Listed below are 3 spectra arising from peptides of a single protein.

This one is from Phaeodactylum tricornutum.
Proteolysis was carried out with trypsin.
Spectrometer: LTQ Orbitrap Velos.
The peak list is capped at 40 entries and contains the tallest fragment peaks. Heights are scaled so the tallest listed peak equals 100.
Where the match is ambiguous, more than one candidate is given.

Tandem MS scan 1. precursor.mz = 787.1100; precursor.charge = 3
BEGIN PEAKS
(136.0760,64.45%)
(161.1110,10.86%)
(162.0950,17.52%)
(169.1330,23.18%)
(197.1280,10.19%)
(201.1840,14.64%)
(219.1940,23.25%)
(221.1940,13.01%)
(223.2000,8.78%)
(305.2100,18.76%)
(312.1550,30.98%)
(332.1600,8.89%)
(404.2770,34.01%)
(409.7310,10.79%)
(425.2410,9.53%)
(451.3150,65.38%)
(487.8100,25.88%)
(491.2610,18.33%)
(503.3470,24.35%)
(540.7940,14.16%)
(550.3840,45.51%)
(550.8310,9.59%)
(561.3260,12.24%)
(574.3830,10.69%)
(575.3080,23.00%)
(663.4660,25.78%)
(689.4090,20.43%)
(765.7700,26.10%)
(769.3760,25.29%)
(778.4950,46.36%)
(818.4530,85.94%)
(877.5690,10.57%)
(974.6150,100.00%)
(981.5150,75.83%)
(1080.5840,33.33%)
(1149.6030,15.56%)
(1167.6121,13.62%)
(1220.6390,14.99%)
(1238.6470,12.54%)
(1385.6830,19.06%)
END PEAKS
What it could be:
- (itraq8)-VVADEYVSAM(ox)PVDIVK(itraq8), probability 99%
Marked peaks: 136.08 -> imm Y, 169.13 -> int(PV-CO), 197.13 -> int(PV), 305.21 -> intact tag, 312.16 -> int(PVD), 404.28 -> b1, 451.32 -> y1, 487.81 -> y6^2+, 503.35 -> b2, 550.38 -> y2, 561.33 -> y7^2+, 574.38 -> b3, 663.47 -> y3, 689.41 -> b4, 765.77 -> precursor-CH4SO^3+, 778.50 -> y4, 818.45 -> b5, 877.57 -> y5, 974.62 -> y6, 981.52 -> b6, 1080.58 -> b7, 1149.60 -> b8-H2O, 1167.61 -> b8, 1220.64 -> b9-H2O, 1238.65 -> b9, 1385.68 -> b10

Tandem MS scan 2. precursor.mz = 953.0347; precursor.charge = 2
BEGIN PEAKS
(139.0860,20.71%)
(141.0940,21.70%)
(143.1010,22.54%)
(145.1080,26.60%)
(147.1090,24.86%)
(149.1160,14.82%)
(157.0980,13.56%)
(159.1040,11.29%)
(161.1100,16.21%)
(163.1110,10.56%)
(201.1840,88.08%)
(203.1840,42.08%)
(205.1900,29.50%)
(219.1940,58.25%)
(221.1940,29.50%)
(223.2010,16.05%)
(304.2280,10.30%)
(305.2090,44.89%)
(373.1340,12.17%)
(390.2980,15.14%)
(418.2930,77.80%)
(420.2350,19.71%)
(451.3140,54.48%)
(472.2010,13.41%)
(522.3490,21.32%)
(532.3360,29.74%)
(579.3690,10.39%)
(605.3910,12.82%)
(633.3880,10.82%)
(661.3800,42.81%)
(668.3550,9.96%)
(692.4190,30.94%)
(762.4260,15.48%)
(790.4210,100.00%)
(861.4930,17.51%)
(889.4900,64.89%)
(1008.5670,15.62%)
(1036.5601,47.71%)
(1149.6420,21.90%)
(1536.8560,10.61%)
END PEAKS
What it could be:
- (itraq8)-INEEVFISM(ox)AK(itraq8), probability 99%
Marked peaks: 305.21 -> intact tag, 373.13 -> int(NEE), 390.30 -> a1, 418.29 -> b1, 451.31 -> y1, 472.20 -> int(NEEV), 522.35 -> y2, 532.34 -> b2, 605.39 -> y3-CH4SO, 633.39 -> a3, 661.38 -> b3, 692.42 -> y4-CH4SO, 762.43 -> a4, 790.42 -> b4, 861.49 -> a5, 889.49 -> b5, 1008.57 -> a6, 1036.56 -> b6, 1149.64 -> b7

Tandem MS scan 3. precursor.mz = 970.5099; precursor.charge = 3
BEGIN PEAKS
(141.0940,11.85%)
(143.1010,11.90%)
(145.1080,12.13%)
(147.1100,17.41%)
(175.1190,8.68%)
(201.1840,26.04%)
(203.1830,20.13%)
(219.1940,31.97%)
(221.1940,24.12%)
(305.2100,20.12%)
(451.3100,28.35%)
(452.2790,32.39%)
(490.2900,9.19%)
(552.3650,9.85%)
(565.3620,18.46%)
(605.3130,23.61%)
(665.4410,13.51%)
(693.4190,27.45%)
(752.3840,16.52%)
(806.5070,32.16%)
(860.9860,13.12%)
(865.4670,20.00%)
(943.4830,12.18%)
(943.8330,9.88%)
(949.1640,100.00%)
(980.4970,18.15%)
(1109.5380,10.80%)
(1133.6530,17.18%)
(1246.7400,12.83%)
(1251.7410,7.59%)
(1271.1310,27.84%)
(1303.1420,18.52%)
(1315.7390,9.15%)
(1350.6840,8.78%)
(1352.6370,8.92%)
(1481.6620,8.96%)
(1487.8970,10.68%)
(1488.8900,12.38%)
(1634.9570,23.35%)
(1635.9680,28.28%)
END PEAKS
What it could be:
- (itraq8)-GQDFIDEQDELSVLDFM(ox)RK(itraq8), probability 90%
Marked peaks: 305.21 -> intact tag, 451.31 -> y1, 490.29 -> b2, 605.31 -> b3, 752.38 -> b4, 865.47 -> b5, 949.16 -> precursor-CH4SO^3+, 980.50 -> b6, 1109.54 -> b7, 1315.74 -> y8, 1352.64 -> b9, 1481.66 -> b10

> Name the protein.
Amine oxidase (PTTT1_LOCUS12272, A0A8J9X259).

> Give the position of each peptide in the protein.
GQDFIDEQDELSVLDFMRK (227-245), INEEVFISMAK (252-262), VVADEYVSAMPVDIVK (347-362).

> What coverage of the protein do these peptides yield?
46 of 624 residues covered (7%).